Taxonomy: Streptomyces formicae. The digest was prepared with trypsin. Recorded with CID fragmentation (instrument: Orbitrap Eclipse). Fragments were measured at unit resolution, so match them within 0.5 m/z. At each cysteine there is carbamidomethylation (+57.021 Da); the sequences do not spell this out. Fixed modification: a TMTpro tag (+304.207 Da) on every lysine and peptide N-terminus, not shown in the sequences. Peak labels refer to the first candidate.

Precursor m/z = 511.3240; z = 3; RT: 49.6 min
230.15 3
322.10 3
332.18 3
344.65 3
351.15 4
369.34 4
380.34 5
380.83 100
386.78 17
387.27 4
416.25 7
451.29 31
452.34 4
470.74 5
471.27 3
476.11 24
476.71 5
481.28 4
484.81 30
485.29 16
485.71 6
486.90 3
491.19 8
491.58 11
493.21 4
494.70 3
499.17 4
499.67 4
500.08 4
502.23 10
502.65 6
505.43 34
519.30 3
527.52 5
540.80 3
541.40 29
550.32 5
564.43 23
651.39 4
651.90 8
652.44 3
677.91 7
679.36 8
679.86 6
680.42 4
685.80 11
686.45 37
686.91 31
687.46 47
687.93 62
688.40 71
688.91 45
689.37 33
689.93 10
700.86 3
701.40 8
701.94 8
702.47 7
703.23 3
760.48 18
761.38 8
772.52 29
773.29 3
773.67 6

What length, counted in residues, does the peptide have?
A total of 8 residues.

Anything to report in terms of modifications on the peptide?
No reportable modification.

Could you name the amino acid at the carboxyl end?
K (lysine).

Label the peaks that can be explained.
451.29 (y1+), 564.43 (y2+), 701.40 (y3+), 772.52 (y4+), 386.78 (y4++), 760.48 (b4+), 380.83 (b4++), 416.25 (b5++), 484.81 (b6++), 541.40 (b7++), 505.43 (p-H2O+++), 452.34 (y1+ 13C), 761.38 (b4+ 13C)

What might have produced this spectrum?
1) RALDAHLK, probability 98%

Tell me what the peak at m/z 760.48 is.
The ion observed at m/z 760.48 is b4+. It represents the first 4 residues (RALD), charge 1+.